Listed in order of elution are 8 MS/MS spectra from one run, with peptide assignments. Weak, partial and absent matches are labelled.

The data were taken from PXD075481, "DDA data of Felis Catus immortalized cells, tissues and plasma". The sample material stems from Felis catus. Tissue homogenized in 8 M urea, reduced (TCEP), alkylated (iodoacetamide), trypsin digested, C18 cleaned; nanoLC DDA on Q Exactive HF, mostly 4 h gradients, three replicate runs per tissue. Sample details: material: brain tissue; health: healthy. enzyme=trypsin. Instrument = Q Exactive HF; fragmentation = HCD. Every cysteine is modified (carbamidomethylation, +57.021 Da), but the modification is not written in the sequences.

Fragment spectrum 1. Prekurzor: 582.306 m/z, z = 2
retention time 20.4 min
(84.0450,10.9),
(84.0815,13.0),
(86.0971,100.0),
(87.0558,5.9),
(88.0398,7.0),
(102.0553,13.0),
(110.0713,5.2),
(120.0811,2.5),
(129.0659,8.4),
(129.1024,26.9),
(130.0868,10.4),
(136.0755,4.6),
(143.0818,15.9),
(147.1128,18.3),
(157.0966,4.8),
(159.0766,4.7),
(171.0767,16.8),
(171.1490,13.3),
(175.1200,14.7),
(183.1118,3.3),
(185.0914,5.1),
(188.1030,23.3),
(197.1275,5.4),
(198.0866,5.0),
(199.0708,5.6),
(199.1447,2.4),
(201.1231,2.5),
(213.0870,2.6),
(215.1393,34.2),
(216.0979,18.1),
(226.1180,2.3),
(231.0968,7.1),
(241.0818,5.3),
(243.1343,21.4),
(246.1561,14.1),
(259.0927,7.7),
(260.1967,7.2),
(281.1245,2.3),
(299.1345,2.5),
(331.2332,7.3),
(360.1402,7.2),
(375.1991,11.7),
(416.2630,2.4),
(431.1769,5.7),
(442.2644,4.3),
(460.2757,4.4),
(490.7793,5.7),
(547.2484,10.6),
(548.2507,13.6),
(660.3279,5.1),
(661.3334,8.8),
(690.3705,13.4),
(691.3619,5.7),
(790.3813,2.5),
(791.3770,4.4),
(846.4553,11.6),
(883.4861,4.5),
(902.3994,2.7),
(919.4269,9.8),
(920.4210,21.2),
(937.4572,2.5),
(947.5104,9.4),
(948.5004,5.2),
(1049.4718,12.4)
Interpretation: NTTGVTEEALK at M+1
Est. probability: 90%
Formula: C48H83N13O20 | Explained intensity: 49% | Bonds covered: 7 of 10 | Stretches of unproven order: N1-T2, G4-V5, T6-E7
Fragment annotation:
84.0450 → E-H2O immonium
84.0815 → K-NH3 immonium
86.0971 → L/I immonium
87.0558 → a1
102.0553 → E immonium
129.1024 → y1-H2O
130.0868 → y1-NH3
147.1128 → y1
188.1030 → a2
198.0866 → b2-H2O
199.0708 → b2-NH3
216.0979 → b2
260.1967 → y2
299.1345 → b3-H2O
331.2332 → y3
360.1402 → TEE internal
431.1769 → TEEA internal
442.2644 → y4-H2O
460.2757 → y4
690.3705 → y6
846.4553 → y8
947.5104 → y9

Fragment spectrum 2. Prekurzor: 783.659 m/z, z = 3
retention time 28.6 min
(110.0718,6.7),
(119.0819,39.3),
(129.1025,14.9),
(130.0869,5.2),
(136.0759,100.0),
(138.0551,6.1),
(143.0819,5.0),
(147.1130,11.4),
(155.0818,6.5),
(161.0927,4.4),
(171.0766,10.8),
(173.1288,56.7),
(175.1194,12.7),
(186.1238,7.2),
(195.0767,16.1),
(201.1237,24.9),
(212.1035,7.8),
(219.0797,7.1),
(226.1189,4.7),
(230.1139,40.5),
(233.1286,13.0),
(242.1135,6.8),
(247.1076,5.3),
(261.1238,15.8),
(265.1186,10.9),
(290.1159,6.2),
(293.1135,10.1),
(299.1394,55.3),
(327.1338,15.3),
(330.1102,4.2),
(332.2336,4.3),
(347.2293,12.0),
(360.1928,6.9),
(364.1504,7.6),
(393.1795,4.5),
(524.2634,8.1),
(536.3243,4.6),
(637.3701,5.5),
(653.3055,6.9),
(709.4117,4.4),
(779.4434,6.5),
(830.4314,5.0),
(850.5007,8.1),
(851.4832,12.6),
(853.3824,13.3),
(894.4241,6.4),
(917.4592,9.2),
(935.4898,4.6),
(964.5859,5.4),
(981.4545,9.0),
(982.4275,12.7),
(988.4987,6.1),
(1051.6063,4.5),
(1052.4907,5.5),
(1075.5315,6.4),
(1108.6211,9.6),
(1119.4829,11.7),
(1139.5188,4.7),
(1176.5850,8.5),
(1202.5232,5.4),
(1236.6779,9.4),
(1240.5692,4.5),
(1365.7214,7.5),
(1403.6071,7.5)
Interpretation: TQYEAM(ox)AASNM(ox)HEAEEWYR
Est. probability: 90%
Formula: C99H141N27O36S2 | Explained intensity: 32% | Bonds covered: 8 of 18 | From protein: Glial fibrillary acidic protein (GFAP, A0ABI7WV05) | Stretches of unproven order: T1-Q2, E4-M11, A14-E15, W17-Y18
Fragment annotation:
110.0718 → H immonium
136.0759 → Y immonium
175.1194 → y1
212.1035 → b2-H2O
230.1139 → b2
290.1159 → AM(ox)A internal
364.1504 → YEA internal
393.1795 → b3
524.2634 → y3
653.3055 → y4
853.3824 → y6
982.4275 → y7
1119.4829 → y8
1202.5232 → y9-CH4SO
1403.6071 → y11-CH4SO
Likely also present: YYTSASGDEM(ox)VSLK, 2+, precursor 783.85. Ions: y1 147.1130, b2 327.1338, y3 347.2293, y8 894.4241, y9 981.4545, y10 1052.4907, y12 1240.5692

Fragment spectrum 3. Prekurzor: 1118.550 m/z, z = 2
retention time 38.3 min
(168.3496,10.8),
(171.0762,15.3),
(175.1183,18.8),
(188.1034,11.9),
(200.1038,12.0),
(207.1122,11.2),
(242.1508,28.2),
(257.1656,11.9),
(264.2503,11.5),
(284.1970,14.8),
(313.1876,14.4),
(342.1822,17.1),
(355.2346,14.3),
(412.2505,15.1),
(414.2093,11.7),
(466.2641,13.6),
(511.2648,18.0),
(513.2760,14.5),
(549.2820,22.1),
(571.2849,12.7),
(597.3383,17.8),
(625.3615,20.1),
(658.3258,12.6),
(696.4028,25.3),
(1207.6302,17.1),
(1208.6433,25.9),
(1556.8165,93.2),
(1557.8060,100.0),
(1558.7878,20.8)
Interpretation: unidentified

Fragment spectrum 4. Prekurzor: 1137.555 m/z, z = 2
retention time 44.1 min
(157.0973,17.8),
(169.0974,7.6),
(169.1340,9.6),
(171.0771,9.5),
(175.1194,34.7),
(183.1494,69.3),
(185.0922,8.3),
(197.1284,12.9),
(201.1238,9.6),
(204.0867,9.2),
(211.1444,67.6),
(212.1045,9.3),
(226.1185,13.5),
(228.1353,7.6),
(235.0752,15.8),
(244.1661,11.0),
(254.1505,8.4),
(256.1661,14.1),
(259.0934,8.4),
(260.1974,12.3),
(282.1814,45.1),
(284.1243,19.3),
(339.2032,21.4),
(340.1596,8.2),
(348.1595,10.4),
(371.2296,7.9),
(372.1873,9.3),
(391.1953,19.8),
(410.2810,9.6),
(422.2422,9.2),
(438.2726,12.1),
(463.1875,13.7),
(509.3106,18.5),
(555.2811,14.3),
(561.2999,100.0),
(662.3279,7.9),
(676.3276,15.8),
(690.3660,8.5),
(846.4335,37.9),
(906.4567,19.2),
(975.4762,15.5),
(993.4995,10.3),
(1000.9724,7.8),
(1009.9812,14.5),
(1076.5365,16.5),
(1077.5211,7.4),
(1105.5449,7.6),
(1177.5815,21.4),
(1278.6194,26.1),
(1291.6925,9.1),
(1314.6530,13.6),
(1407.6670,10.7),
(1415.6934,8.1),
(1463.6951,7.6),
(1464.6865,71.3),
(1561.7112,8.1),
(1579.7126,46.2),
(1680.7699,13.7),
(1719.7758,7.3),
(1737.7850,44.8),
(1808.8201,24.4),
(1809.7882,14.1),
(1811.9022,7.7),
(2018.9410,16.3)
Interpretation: M(ox)SLDPADLTHDTTGLTAEELK
Est. probability: 90%
Formula: C95H156N24O38S | Explained intensity: 11% | Bonds covered: 7 of 20 | From protein: Cytochrome b5 heme-binding domain-containing protein (NENF, A0ABI7W6Z4) | Stretches of unproven order: M1-S2, P5-L8, H10-L15, T16-E19, L20-K21
Fragment annotation:
171.0771 → b2-CH4SO
235.0752 → b2
260.1974 → y2
348.1595 → b3
371.2296 → y3-H2O
463.1875 → b4
690.3660 → y6
906.4567 → y17(2+)
1105.5449 → precursor-CH4SO(2+)
1314.6530 → y12
1415.6934 → y13
1811.9022 → y17

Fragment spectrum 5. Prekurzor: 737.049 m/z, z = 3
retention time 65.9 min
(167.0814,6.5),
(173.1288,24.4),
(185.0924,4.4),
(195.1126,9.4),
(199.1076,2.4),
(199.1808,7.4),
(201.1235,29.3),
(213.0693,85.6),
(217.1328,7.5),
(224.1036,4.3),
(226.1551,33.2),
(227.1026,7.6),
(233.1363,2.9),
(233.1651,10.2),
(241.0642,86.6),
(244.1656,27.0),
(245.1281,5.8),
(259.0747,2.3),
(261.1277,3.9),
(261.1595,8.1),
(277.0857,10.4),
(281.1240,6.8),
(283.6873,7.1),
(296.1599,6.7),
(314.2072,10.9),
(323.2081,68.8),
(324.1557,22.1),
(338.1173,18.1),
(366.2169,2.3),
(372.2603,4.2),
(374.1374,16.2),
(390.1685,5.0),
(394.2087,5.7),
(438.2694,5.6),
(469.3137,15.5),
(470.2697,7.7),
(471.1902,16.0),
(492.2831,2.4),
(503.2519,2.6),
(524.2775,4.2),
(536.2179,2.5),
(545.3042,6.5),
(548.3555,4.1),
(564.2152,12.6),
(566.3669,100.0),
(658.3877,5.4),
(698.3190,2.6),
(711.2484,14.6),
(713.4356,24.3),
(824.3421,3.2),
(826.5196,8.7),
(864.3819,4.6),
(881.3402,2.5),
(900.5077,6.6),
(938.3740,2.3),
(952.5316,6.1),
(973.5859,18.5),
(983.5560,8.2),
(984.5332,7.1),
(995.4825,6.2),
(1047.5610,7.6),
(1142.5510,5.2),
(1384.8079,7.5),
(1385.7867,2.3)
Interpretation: CPPPEMLGGPSIFIFPPKPK
Est. probability: 90%
Formula: C105H161N23O25S2 | Explained intensity: 39% | Bonds covered: 8 of 19 | Stretches of unproven order: C1-L7, G8-I12, P19-K20
Fragment annotation:
226.1551 → y2-H2O
244.1656 → y2
283.6873 → y5(2+)
323.2081 → PPK internal
324.1557 → PPE internal
372.2603 → y3
469.3137 → y4
566.3669 → y5
713.4356 → y6
826.5196 → y7
864.3819 → b8-H2O
973.5859 → y8
1384.8079 → y13

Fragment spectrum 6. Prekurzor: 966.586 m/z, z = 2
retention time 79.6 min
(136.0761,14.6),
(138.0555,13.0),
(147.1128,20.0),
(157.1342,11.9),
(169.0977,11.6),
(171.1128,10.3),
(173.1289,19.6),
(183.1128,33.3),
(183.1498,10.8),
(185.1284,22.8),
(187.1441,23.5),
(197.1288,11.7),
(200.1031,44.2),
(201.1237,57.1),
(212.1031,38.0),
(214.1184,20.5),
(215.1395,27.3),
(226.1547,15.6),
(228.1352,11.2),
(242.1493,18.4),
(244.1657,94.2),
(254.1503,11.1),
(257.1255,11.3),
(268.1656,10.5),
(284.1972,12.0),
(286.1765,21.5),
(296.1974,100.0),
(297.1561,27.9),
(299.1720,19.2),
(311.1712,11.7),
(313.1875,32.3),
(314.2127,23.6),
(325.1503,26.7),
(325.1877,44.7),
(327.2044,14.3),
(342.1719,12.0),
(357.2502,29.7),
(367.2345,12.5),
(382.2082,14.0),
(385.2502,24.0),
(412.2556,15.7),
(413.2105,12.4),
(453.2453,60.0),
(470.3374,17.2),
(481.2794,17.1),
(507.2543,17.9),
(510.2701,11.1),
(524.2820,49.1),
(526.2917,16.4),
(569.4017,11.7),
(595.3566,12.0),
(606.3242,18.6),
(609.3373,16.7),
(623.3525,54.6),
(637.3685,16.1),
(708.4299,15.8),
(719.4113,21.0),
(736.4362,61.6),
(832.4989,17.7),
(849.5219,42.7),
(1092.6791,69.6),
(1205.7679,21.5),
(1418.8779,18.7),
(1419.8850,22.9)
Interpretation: not identified
A peptide near this m/z would explain some peaks: VTIAQGGVLPNIQAVLLPK, 2+, precursor 966.08. Ions: y1 147.1128, b2 201.1237, y2 244.1657, y3 357.2502, y4 470.3374, y5 569.4017, y10 1092.6791, y11 1205.7679, y14 1418.8779

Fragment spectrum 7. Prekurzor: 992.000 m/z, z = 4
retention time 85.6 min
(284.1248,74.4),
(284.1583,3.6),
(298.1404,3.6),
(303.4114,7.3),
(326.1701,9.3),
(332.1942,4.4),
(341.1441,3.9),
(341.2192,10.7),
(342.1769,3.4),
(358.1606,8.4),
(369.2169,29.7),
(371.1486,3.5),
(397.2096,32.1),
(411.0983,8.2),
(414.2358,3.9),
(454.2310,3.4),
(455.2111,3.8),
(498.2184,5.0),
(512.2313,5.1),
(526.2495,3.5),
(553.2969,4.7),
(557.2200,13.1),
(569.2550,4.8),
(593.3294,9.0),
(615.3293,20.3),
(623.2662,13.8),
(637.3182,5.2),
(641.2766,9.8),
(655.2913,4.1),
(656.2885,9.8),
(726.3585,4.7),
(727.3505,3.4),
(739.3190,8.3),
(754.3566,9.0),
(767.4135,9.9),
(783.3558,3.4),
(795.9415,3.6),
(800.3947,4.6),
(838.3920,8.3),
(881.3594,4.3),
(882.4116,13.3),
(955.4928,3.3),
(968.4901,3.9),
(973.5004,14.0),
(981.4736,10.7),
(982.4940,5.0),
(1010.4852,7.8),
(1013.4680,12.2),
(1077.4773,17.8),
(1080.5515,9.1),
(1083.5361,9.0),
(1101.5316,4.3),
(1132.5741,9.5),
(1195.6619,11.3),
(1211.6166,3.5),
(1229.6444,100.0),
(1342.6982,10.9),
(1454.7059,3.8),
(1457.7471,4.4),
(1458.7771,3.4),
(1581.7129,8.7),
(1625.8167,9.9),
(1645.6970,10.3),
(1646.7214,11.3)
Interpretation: AEEPVEGAVVVPGTDADVTVATLVPAAEEAPVEEAEM(ox)EK
Est. probability: 90%
Formula: C170H274N40O66S | Explained intensity: 18% | Bonds covered: 11 of 38 | From protein: Amphiphysin (AMPH, A0ABI7X3D8) | Stretches of unproven order: A1-V5, G7-A8, P12-V24, P25-A26, A27-A30, P31-V32, A35-K39
Fragment annotation:
526.2495 → b5
623.2662 → y5
655.2913 → b6
739.3190 → y13(2+)
783.3558 → b8
881.3594 → y7
882.4116 → b9
981.4736 → b10
1013.4680 → y9-CH4SO
1077.4773 → y9
1080.5515 → b11
1581.7129 → y15-CH4SO
1645.6970 → y15

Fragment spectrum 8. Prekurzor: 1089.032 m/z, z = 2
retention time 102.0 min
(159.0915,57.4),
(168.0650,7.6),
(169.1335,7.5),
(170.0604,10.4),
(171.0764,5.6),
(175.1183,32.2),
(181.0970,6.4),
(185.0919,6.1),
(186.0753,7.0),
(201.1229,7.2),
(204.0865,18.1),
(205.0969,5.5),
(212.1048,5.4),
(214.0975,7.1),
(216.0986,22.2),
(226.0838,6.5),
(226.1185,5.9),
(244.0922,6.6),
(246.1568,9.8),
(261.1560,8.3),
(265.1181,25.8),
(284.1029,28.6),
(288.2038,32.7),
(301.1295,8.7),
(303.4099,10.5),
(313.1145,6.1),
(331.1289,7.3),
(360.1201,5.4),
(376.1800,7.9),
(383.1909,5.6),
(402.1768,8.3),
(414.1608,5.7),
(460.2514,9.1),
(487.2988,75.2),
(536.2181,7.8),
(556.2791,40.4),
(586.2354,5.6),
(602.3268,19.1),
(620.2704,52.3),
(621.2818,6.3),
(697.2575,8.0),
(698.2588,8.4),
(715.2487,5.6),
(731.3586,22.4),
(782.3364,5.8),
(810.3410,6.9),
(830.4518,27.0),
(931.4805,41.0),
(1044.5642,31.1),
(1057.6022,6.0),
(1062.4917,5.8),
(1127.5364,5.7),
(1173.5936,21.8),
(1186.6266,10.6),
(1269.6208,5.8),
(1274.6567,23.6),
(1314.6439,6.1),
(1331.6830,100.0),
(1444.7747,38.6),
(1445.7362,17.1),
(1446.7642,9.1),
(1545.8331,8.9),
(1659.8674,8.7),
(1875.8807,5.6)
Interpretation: not identified